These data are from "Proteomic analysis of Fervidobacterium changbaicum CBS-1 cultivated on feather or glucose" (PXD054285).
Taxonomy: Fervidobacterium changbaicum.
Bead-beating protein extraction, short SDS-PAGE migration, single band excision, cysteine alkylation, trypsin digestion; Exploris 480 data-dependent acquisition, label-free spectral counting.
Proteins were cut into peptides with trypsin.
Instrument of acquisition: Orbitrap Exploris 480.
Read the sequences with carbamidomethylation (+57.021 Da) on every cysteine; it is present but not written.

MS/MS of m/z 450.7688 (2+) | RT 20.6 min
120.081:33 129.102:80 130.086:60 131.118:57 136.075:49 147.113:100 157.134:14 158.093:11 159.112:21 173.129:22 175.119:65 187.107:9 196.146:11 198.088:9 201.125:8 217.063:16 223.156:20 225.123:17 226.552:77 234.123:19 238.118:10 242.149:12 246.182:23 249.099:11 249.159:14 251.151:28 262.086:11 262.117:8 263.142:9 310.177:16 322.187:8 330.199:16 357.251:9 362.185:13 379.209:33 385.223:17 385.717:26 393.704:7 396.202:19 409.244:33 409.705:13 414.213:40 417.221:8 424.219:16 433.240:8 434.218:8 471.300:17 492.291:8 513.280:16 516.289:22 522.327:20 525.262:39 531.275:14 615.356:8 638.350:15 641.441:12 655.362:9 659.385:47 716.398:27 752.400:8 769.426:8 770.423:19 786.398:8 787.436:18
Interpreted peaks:
| m/z | ion |
|---|---|
| 147.113 | y1 +K |
| 246.182 | y2 +V |
| 409.244 | y3 +Y |
| 522.327 | y4 +L |
| 659.385 | y5 +H |
| 330.199 | y5²⁺ |
| 787.436 | y6 +Q |
| 242.149 | b2 +IQ |
| 379.209 | b3 +H |
| 492.291 | b4 +L |
| 655.362 | b5 +Y |
| 129.102 | y1-H2O |
| 130.086 | y1-NH3 |
| 770.423 | y6-NH3 |
| 385.717 | y6-NH3²⁺ |
| 225.123 | b2-NH3 |
| 362.185 | b3-NH3 |
| 414.213 | internal HLY |
| 513.280 | internal HLYV |
| 136.075 | Imm-Y |
Proposed peptide: IQHLYVK (almost certain)
Modified residues: none
Chemical formula: C43H69N11O10
Precursor error: +0.2 ppm
Share of listed intensity explained: 45%
Backbone bonds with an ion: 6 of 6
Source protein: DUF4382 domain-containing protein (CBS1_02025, A0ABX5QQ84)
Location: 75-81
Neutral mass: 899.523 Da
Peptide ends: one end was not made by the enzyme